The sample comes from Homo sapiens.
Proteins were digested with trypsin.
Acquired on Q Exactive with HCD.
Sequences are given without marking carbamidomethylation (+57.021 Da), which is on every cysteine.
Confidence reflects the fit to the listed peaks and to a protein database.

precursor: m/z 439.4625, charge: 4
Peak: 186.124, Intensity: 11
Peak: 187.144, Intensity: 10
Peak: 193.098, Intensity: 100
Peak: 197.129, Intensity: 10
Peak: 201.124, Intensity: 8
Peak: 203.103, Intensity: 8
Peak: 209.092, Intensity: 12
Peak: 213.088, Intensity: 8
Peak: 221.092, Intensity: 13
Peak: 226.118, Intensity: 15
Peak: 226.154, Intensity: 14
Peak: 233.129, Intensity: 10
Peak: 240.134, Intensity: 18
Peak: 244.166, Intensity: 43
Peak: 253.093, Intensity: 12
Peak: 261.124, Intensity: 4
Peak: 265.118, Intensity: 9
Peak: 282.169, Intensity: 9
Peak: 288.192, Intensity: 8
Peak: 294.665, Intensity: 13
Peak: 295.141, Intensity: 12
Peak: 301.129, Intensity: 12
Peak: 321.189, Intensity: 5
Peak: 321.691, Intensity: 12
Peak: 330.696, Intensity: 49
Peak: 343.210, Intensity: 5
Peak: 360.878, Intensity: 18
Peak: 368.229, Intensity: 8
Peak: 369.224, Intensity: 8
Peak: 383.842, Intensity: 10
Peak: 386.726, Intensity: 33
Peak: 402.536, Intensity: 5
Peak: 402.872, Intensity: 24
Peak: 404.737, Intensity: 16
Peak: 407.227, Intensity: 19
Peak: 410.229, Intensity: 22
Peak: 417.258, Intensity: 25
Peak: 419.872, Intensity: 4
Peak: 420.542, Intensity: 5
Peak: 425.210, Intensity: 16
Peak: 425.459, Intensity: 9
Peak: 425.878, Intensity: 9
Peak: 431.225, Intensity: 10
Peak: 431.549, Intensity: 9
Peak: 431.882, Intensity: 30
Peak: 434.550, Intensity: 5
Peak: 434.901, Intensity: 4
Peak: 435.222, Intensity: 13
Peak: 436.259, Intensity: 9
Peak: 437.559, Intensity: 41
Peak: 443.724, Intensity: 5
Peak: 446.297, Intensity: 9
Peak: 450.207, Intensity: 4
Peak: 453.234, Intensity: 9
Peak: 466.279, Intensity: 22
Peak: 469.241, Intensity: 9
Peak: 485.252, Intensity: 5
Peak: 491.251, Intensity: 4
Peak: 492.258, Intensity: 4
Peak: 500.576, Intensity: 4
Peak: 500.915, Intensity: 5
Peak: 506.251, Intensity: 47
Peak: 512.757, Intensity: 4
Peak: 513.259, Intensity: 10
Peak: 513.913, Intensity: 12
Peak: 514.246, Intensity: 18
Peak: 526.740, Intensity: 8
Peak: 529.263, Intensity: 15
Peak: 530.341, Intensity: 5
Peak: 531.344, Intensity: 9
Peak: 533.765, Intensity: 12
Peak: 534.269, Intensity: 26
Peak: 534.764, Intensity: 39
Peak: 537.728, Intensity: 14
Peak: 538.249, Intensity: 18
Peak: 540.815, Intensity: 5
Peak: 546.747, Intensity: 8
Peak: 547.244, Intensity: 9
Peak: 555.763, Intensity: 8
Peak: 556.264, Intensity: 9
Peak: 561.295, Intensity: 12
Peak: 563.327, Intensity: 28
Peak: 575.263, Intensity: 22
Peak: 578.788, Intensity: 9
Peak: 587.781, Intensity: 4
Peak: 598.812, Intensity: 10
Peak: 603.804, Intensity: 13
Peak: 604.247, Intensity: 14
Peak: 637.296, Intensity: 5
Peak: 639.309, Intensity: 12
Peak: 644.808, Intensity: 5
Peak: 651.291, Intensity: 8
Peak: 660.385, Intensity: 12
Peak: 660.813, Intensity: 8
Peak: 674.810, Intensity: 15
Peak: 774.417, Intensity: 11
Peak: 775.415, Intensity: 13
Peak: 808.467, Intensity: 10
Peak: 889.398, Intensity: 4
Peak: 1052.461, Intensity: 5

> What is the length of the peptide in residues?
It contains 14 residues.

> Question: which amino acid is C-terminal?
It is lysine (K).

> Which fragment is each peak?
a_2+ = 193.098 | b_2+ = 221.092 | y_2-H2O+ = 226.154 | y_2+ = 244.166 | b_5-H2O++ = 294.665 | y_9+++ = 383.842 | y_3+ = 407.227 | b_7-NH3++ = 425.210 | b_11+++ = 450.207 | y_11+++ = 469.241 | y_8++ = 526.740 | y_9++ = 575.263 | y_10++ = 639.309 | b_11++ = 674.810 | y_7+ = 889.398 | y_8+ = 1052.461

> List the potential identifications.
{"GYEKKPYCNAHYPK": "secure, 99%"}

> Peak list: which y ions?
y2, y3, y7, y8, y9, y10 and y11.